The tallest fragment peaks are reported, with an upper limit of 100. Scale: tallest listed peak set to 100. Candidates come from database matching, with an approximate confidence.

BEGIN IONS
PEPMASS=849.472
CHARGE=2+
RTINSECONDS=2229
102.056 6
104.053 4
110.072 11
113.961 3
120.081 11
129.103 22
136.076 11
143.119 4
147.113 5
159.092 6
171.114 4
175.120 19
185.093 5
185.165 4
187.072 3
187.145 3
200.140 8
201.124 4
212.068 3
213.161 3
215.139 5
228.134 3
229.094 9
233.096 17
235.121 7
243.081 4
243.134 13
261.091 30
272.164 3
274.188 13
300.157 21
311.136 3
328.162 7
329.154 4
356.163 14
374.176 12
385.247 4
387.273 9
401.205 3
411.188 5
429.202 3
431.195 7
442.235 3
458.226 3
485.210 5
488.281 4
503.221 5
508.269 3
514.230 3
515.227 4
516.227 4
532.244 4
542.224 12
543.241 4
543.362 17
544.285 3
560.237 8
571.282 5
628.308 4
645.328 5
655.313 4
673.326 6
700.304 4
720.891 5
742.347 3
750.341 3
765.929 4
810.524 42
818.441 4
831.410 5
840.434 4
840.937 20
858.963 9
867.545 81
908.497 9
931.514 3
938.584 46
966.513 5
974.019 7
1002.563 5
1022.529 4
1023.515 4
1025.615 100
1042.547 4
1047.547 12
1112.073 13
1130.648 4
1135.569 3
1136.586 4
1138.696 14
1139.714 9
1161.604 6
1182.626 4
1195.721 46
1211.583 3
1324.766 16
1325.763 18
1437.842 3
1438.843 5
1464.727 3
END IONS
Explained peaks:
a1 102.056
immonium M 104.053
internal GL-CO 143.119
internal GL 171.114
y1 175.120
internal VI-CO 185.165
internal EG 187.072
internal LS 201.124
internal VI 213.161
internal LE-CO 215.139
internal GLG 228.134
a2 233.096
b2-H2O 243.081
internal LE 243.134
b2 261.091
y2 274.188
internal LEG 300.157
b3-H2O 356.163
b3 374.176
y3 387.273
internal MLEG 431.195
b4-H2O 485.210
b4 503.221
a5 532.244
b5-H2O 542.224
y5 543.362
b5 560.237
a6 645.328
b6-H2O 655.313
b6 673.326
b7-H2O 742.347
y8 810.524
y9 867.545
y10 938.584
y11 1025.615
y12 1138.696
y13 1195.721
y14 1324.766
y14 13C 1325.763
y15 1437.842
Potential peptides:
* EMLEGLSAGPGLGVIVR | very strong, 99%
Modifications: none; Cleavages seen: 12 of 16; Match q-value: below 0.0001; Protein's organism: Nitratidesulfovibrio vulgaris; Precursor neutral mass: 1696.929 Da; Order not shown by the fragments: E1-M2, P10-L12, G13-V14

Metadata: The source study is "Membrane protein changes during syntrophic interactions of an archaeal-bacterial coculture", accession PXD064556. Species listed for the study: Nitratidesulfovibrio vulgaris str. Hildenborough and Methanococcus maripaludis S2. Sample conditions: material: whole cells; medium: CCMA medium, anaerobic, 37 °C; time: stationary phase. Digestion: trypsin. Run on Orbitrap Exploris 480, fragmented with HCD.